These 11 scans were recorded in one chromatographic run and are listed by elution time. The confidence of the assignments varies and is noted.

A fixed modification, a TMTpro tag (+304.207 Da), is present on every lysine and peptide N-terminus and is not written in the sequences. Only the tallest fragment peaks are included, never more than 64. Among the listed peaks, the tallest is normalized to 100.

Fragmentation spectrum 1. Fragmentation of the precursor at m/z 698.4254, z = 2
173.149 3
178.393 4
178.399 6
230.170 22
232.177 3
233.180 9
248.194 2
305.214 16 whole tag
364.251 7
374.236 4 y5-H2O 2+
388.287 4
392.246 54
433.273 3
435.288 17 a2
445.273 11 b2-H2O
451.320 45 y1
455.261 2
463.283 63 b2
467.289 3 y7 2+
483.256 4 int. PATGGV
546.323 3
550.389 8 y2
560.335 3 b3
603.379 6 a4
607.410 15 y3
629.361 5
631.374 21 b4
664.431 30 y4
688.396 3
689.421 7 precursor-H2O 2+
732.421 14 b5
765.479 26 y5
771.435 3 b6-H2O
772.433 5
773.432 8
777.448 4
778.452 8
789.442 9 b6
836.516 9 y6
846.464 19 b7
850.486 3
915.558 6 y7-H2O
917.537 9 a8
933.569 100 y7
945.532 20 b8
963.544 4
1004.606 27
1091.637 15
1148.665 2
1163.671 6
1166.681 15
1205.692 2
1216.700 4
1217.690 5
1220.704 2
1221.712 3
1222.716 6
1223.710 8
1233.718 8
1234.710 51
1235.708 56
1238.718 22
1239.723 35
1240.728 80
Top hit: GTPATGGVK (prob. 60%) / GTPATGVGK (prob. 15%)
These differ by one swap of neighbours.
Neutral mass: 1394.836 Da

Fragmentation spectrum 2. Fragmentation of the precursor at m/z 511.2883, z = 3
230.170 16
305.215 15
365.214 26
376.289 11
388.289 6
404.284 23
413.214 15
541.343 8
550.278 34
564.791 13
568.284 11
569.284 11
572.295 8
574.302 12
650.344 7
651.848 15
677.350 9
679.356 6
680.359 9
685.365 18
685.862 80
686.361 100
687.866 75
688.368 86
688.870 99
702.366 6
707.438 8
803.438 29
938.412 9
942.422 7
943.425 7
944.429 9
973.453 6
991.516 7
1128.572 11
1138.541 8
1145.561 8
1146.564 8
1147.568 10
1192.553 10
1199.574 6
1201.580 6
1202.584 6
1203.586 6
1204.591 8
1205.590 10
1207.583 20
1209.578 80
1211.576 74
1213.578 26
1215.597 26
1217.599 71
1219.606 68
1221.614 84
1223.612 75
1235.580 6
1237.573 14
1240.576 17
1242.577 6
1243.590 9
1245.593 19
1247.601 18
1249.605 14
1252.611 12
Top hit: unassigned
Neutral mass: 1530.843 Da

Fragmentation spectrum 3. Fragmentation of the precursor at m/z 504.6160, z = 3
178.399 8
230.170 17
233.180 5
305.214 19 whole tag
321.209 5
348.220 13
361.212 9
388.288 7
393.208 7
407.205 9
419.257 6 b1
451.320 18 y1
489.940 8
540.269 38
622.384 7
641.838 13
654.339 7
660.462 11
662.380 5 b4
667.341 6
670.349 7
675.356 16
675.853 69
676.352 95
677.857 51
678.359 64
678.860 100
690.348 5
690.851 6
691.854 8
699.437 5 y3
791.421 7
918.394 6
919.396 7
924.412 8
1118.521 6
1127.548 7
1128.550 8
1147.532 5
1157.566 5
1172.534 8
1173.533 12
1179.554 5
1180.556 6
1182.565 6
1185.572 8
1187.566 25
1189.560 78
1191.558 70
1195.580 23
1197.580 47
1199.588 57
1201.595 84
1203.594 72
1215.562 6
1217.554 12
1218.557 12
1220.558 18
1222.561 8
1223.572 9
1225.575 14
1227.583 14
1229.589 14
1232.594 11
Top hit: NTAAETFK plus a sodium ion in place of a proton (+21.982 Da), site not determined (prob. 30%)
Neutral mass: 1510.826 Da

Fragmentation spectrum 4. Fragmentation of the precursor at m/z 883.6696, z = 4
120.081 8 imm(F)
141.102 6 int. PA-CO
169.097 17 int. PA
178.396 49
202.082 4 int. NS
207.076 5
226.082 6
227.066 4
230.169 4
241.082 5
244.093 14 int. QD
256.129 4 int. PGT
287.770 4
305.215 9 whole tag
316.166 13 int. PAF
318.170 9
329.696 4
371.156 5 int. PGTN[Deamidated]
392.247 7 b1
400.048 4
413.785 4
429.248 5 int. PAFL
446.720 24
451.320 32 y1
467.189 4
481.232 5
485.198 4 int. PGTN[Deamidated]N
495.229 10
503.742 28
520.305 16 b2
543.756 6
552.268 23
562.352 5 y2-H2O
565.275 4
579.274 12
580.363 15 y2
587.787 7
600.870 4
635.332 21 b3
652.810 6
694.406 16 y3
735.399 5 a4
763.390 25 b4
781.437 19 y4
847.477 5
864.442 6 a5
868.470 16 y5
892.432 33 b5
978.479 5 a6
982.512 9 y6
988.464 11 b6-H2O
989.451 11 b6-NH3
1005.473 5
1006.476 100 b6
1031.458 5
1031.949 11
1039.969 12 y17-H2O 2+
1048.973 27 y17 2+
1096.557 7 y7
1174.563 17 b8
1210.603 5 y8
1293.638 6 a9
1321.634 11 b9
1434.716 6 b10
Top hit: SQDQENPAFLPGTN[Deamidated]NNSNSNNNSSNEK with an M+1 precursor (prob. 25%) / SQDQENPAFLPGTNN[Deamidated]NSNSNNNSSNEK with an M+1 precursor (prob. 20%) / SQDQENPAFLPGTNNN[Deamidated]SNSNNNSSNEK with an M+1 precursor (prob. 20%) / SQDQENPAFLPGTNNNSN[Deamidated]SNNNSSNEK with an M+1 precursor (prob. 15%)
Neutral mass: 3530.649 Da (M+1 peak)

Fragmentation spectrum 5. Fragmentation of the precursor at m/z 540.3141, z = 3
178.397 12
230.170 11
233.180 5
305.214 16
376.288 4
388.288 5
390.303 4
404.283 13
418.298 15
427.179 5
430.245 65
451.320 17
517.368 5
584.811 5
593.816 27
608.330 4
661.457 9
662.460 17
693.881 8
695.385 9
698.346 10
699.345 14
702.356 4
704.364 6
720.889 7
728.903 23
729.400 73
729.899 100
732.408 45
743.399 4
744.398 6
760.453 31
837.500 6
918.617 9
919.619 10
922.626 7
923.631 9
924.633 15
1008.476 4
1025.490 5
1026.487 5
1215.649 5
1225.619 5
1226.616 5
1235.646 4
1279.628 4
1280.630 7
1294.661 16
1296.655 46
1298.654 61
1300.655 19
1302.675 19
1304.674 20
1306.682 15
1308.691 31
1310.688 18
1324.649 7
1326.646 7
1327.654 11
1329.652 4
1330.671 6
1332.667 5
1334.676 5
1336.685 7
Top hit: not identified
Neutral mass: 1617.920 Da

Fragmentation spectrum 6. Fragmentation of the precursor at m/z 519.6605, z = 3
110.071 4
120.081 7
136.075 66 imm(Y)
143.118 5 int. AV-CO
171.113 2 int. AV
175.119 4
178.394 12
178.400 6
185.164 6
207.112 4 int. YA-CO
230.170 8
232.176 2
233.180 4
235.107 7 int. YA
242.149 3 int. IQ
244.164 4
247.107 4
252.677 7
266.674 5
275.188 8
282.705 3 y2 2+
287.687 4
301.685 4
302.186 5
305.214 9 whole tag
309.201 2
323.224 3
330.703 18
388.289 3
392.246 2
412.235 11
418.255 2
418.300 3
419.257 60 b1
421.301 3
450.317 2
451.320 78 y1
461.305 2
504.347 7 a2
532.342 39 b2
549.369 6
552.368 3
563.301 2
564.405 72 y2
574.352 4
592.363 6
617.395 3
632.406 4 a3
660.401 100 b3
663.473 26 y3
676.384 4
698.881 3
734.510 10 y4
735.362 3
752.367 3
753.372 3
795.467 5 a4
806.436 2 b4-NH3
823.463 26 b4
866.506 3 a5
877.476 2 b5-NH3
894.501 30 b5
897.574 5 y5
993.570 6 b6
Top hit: NIQYAVIK (prob. 99%)
PTMs: only the fixed ones
Neutral mass: 1555.960 Da

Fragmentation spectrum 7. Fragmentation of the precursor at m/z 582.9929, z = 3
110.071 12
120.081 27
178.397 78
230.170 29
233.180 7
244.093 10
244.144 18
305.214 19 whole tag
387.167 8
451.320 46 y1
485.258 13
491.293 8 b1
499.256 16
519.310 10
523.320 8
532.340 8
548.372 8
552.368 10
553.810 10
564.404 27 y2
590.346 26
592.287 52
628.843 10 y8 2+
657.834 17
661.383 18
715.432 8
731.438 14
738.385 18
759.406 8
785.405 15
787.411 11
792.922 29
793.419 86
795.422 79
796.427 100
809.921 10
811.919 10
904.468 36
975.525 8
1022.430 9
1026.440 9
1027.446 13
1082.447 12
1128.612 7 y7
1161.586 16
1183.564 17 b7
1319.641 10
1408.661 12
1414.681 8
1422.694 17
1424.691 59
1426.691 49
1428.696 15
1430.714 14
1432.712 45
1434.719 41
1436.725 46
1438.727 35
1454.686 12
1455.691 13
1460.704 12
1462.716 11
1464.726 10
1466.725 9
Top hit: WQNLEADIK + a sodium ion in place of a proton (+21.982 Da) (site open) (prob. 40%)
Neutral mass: 1745.957 Da

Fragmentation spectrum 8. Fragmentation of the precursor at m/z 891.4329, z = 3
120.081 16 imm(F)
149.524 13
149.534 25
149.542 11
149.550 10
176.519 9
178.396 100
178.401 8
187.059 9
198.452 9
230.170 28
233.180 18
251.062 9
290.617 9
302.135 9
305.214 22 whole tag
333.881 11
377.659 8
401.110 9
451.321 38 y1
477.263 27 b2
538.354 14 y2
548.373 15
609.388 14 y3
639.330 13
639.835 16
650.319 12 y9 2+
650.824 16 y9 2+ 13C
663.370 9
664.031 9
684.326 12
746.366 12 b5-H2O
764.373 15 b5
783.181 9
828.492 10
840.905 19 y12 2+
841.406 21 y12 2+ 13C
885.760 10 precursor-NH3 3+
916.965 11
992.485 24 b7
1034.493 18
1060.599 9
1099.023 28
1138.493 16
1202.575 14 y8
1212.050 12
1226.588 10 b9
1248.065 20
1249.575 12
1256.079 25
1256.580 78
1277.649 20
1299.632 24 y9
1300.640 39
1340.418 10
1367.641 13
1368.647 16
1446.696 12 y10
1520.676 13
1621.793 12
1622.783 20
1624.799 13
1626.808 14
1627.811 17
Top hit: GDEGTLDSFFPPSEEEASK plus a sodium ion in place of a proton (+21.982 Da), site not determined (prob. 90%)
Neutral mass: 2671.277 Da

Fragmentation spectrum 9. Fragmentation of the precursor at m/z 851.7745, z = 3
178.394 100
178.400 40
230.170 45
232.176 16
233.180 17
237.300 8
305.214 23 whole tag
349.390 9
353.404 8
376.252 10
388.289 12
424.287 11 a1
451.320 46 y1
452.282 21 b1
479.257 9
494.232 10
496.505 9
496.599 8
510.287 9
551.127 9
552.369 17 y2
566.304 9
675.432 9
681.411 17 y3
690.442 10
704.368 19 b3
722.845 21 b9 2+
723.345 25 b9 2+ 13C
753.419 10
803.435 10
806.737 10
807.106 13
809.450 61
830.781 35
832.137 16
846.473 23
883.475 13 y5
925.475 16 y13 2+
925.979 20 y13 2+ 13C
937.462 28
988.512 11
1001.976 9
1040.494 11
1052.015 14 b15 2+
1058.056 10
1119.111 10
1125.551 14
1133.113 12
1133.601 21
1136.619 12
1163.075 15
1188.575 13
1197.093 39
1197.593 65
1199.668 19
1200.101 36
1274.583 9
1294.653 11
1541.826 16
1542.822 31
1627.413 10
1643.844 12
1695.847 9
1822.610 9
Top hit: FHDLQNAYEILSDETK plus a sodium ion in place of a proton (+21.982 Da), site not determined (prob. 40%)
Neutral mass: 2552.302 Da

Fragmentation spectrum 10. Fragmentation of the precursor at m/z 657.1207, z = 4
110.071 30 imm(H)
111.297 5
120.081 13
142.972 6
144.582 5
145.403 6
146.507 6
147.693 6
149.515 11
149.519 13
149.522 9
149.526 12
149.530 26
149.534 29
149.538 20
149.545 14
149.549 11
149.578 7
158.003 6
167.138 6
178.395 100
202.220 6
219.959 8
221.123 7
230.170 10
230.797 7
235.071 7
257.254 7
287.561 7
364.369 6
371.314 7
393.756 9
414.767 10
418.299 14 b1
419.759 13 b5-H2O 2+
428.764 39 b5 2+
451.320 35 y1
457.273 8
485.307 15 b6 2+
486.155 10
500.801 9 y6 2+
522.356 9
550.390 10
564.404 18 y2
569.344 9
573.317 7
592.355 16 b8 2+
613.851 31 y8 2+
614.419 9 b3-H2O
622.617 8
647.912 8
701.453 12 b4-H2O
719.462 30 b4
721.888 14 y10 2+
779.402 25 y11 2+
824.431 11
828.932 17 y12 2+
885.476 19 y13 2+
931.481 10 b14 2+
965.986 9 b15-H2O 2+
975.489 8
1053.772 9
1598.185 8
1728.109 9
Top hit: LITSHLVDTDPEVDSIIK + a sodium ion in place of a proton (+21.982 Da) (site open) (prob. 90%)
Neutral mass: 2624.454 Da

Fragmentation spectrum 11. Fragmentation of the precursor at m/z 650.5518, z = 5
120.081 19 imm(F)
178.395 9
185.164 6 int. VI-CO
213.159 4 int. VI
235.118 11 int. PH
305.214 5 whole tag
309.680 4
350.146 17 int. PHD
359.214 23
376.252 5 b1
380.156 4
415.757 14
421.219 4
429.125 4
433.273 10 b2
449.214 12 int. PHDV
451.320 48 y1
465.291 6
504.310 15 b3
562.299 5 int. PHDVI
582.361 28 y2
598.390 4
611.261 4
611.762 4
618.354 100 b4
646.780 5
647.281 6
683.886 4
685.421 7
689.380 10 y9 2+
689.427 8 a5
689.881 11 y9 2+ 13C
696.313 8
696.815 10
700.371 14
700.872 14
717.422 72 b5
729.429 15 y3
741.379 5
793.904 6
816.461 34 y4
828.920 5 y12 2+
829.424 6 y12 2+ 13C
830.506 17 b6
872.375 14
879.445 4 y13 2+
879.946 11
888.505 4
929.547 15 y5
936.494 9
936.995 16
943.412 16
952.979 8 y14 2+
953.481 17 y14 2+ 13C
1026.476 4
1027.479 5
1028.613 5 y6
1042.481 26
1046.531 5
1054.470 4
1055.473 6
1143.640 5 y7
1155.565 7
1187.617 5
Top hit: AGANVIVAGTSVFTAADPHDVISFMK with a sodium ion in place of a proton (+21.982 Da) (unlocalised) (prob. 90%)
Neutral mass: 3247.723 Da

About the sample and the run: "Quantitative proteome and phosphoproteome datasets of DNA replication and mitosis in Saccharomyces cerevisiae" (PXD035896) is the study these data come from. In terms of species, the sample is from Saccharomyces cerevisiae. The study profiles proteome and phosphoproteome changes during S-phase progression and mitotic arrest in budding yeast. Triplicate cultures were synchronized in G1 with alpha factor and released into fresh medium (harvested at 30 and 40 min, early and late S-phase) or into nocodazole (harvested at 90 min, mitotic arrest). Samples were multiplexed with TMT isobaric tags. Cells harvested by centrifugation, rinsed with 20% TCA, digested, TMT-labelled and multiplexed; proteome and phosphopeptide-enriched fractions analysed on Orbitrap Fusion Lumos and Orbitrap Eclipse. Conditions of this sample: strain: W303; material: cells; genotype: wild type; medium: YEPD (yeast extract, peptone, glucose); method: TMT isobaric labelling. Protein cleavage by trypsin. The data were collected using HCD fragmentation.